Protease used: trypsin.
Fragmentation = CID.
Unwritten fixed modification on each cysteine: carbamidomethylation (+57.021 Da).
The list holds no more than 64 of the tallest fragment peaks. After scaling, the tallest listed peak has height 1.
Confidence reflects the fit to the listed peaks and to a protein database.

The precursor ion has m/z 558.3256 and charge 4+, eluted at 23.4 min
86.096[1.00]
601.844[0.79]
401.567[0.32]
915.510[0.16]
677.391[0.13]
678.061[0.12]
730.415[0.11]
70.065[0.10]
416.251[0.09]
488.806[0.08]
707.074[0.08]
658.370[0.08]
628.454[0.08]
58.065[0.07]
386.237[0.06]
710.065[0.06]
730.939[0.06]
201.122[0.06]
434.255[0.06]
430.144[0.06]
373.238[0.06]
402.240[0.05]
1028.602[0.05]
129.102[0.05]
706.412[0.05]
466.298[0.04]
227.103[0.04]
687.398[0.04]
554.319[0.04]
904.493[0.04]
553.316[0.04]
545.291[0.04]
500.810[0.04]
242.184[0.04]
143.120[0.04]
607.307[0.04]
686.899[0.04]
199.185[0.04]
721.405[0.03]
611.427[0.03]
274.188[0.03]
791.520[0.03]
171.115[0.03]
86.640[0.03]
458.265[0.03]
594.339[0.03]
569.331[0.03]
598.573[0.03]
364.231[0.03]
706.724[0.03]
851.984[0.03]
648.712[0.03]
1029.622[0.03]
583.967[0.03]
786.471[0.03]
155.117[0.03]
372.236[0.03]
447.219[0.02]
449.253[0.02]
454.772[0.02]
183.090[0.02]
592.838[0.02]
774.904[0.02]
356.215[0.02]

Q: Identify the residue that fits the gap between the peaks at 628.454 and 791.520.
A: The residue matching the gap of 163.066 is tyrosine (Y), residue mass 163.063.

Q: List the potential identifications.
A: LSSKLEISGLPENAYLLKVR
Estimated probability: 0.99

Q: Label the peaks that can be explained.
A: 86.096 imm L/I, 601.844 y10++, 401.567 y10+++, 915.510 b9+, 677.391 y18+++, 730.415 y13++, 70.065 imm P, 416.251 b4+, 488.806 y8++, 658.370 b6+, 628.454 y5+, 386.237 b7++, 201.122 b2+, 1028.602 b10+, 706.412 y19+++, 227.103 internal PE, 687.398 y12++ isotope, 554.319 b11-H2O++, 553.316 y9++, 242.184 internal KL, 686.899 y12++, 721.405 y13-H2O++, 611.427 y5-NH3+, 274.188 y2+, 791.520 y6+, 458.265 b9++, 449.253 b9-H2O++, 592.838 y10-H2O++, 356.215 internal LEI

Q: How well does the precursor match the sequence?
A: Error 0.0 ppm vs. calculated m/z 558.3256.

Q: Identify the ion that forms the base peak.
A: The identity of the m/z 86.096 peak is imm L/I: the immonium ion of leucine or isoleucine.

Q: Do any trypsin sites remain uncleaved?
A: Cleavage did not occur after K4 and K18; the total is 2.